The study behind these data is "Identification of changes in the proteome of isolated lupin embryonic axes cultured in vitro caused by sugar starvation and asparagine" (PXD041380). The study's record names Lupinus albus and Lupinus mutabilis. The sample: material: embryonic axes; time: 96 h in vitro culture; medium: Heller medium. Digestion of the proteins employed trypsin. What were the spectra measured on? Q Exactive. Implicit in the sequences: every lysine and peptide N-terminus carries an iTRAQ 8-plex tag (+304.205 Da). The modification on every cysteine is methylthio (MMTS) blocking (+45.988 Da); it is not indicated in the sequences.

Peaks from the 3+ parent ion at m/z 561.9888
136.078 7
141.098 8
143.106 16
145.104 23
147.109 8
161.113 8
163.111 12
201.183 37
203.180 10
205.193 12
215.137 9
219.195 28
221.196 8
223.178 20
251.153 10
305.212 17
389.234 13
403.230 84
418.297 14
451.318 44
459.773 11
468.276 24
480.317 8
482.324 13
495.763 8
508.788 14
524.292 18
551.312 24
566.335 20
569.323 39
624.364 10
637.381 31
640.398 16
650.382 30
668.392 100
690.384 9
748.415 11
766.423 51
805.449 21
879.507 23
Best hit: YTVHIEADK
ID confidence: near certain, 99%
Mods: only the fixed ones; Molecular formula: C62[13C]14H122N18[15N]2O22; Calculated mass: 1682.9453 Da; Precursor mass error: -0.4 ppm; Bond coverage: 7 of 8; Residues the ladder does not order: A7-D8
Ions assigned: y1 (451.318) | y3 (637.381) | y4 (766.423) | y5 (879.507) | y6++ (508.788) | b1 (468.276) | b2 (569.323) | b3 (668.392) | b4 (805.449) | b4++ (403.230) | b5++ (459.773) | b6++ (524.292) | y4-H2O (748.415) | b2-H2O (551.312) | b3-H2O (650.382) | a3 (640.398) | internal HI (251.153) | whole tag (305.212)